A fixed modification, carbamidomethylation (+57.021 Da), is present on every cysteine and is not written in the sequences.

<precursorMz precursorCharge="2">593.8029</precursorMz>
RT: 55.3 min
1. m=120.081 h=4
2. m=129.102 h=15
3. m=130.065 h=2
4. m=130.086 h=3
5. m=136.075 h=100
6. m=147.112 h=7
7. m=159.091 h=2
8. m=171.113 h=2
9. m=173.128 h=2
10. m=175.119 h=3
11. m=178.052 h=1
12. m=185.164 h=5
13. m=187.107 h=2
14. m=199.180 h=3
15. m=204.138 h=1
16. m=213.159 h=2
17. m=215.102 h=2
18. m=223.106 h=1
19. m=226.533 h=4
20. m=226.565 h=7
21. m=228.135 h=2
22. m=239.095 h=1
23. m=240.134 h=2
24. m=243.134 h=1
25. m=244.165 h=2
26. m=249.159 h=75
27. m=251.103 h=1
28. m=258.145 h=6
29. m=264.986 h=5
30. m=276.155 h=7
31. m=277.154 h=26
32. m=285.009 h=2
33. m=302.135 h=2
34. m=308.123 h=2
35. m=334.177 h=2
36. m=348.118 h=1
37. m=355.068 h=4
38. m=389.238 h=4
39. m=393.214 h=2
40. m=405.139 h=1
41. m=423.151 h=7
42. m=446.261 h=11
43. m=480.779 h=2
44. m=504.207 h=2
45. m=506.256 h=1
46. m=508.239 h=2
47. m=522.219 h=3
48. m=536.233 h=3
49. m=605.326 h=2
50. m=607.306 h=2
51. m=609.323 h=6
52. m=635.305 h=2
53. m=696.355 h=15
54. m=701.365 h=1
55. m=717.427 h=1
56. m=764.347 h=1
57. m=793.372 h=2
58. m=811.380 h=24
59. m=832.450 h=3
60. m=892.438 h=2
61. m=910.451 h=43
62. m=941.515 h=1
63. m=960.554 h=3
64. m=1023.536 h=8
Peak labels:
* 147.112 = y1 +K
* 276.155 = y2 +E
* 389.238 = y3 +I
* 446.261 = y4 +G
* 609.323 = y5 +Y
* 696.355 = y6 +S
* 811.380 = y7 +D
* 910.451 = y8 +V
* 1023.536 = y9 +L
* 277.154 = b2 +YL
* 129.102 = y1-H2O
* 130.086 = y1-NH3
* 258.145 = y2-H2O
* 793.372 = y7-H2O
* 892.438 = y8-H2O
* 249.159 = a2
* 171.113 = GI internal
* 185.164 = LV-CO internal
* 187.107 = VD-CO internal
* 213.159 = LV internal
* 215.102 = VD internal
* 223.106 = SY-CO internal
* 243.134 = IE internal
* 251.103 = SY internal
* 302.135 = VDS internal
* 308.123 = SYG internal
* 334.177 = YGI internal
* 423.151 = DSYG internal
* 136.075 = imm(Y)
First choice: YLVDSYGIEK
Confidence in the match: confident, 99%
Modified residues: none | Elemental formula: C55H83N11O18 | Explained intensity: 83% | Cleavages seen: 9 of 9 | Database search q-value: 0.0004 | Precursor neutral mass: 1185.591 Da | Order not shown by the fragments: none

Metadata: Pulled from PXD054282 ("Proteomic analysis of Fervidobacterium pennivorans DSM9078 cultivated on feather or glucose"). The sample was sourced from Fervidobacterium pennivorans DSM 9078. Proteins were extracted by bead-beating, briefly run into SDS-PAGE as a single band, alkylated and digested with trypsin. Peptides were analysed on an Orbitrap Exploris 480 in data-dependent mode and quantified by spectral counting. Conditions of this sample: strain: DSM 9078; genome: CP003260. Digestion protease: trypsin. Measurements were performed with Orbitrap Exploris 480 as the instrument.